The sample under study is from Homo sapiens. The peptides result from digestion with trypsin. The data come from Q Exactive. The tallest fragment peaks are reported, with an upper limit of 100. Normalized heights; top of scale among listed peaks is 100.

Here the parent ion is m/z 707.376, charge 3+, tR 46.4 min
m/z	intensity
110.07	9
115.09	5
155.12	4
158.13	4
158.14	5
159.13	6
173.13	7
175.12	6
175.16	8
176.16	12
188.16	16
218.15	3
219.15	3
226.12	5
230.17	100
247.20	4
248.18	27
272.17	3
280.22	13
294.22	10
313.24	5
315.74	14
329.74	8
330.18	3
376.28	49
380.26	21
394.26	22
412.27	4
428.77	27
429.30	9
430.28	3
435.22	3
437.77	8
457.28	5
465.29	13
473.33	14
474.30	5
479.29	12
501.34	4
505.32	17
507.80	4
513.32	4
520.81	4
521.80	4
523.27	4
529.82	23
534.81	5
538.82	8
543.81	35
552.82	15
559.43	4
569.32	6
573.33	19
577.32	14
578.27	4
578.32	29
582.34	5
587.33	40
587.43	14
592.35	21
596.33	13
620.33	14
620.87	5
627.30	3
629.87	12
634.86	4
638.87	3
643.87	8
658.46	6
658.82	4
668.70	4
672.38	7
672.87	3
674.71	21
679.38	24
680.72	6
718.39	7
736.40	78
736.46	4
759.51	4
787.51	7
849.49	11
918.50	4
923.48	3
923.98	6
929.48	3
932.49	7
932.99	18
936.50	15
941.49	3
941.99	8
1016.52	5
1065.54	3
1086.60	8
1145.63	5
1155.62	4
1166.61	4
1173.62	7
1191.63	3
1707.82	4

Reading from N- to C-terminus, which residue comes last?
Lysine, written K.

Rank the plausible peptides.
(tmt)-K(tmt)AES(ph)TESIGSSEK(tmt) [high, 90%]; alternatively (tmt)-K(tmt)AEST(ph)ESIGSSEK(tmt) [very low, 5%]
Same sequence; the site is what is uncertain.

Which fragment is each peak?
376.28 [y1], 505.32 [y2], 592.35 [y3], 679.38 [y4], 736.40 [y5], 849.49 [y6], 1166.61 [y9], 587.43 [b1], 294.22 [b1^2], 658.46 [b2], 329.74 [b2^2], 787.51 [b3], 394.26 [b3^2], 718.39 [y5-H2O], 918.50 [y7-H2O], 936.50 [b4-H2O], 428.77 [b4-H3PO4^2], 479.29 [b5-H3PO4^2], 543.81 [b6-H3PO4^2], 587.33 [b7-H3PO4^2], 643.87 [b8-H3PO4^2], 672.38 [b9-H3PO4^2], 559.43 [a1], 759.51 [a3], 674.71 [prec-H3PO4^3], 230.17 [intact tag]